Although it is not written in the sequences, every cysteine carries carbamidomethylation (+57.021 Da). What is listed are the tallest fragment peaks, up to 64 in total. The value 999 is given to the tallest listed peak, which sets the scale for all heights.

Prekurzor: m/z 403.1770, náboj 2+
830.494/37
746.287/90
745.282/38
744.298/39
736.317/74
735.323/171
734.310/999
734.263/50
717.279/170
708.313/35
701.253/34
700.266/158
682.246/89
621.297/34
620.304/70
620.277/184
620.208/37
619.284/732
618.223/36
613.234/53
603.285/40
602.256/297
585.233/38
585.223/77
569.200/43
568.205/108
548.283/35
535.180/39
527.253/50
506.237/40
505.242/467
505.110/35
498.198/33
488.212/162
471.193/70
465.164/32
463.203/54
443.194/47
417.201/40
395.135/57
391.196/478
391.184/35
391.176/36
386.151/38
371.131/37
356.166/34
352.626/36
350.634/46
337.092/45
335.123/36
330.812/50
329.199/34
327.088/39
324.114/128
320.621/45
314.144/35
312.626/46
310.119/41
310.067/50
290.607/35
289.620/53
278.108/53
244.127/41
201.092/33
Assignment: ADNNFN(-17.03)K [favoured, 70%]; or none of these [outside chance, 30%]
Measured neutral mass: 804.339 Da
Annotated peaks:
734.310,y6
619.284,y5
391.196,y3
505.242,y4
602.256,y5-17
717.279,y6-17
488.212,y4-17
244.127,y2

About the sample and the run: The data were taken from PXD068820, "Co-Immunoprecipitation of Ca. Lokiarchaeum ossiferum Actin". Source organism: Candidatus Lokiarchaeum ossiferum. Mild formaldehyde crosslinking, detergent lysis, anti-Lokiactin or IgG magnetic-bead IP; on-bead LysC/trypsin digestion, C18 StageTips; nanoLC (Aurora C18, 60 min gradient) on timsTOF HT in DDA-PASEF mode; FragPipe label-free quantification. The protease here was trypsin. The instrument used was timsTOF HT.